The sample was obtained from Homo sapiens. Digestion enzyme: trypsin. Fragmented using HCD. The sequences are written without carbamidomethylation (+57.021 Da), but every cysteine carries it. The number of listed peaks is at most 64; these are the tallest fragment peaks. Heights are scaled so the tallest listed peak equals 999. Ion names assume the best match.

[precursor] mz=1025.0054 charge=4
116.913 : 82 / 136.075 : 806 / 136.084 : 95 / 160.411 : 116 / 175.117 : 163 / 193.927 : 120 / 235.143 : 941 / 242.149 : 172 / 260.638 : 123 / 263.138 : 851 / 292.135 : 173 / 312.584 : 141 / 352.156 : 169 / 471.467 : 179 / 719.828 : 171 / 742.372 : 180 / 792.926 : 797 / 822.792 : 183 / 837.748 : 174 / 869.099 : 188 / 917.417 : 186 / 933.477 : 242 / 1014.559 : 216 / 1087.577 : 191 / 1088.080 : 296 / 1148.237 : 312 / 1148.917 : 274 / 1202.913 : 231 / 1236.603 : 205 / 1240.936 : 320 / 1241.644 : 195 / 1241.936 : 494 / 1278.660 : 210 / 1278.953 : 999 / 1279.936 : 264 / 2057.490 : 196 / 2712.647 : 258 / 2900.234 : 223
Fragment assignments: 175.117 = y1+; 933.477 = y8+; 792.926 = y14++; 1087.577 = y19++; 1148.237 = y30+++; 1240.936 = y32+++; 263.138 = b2+; 235.143 = a2+; 136.075 = imm Y; 1088.080 = y19++ 13C
Peptide call: YVIDYYDGGEVNKDYQFTILDVRPALDSLSAVWDR via the M+1 peak
Assignment confidence: toss-up
Measured neutral mass: 4095.992 Da (M+1 peak)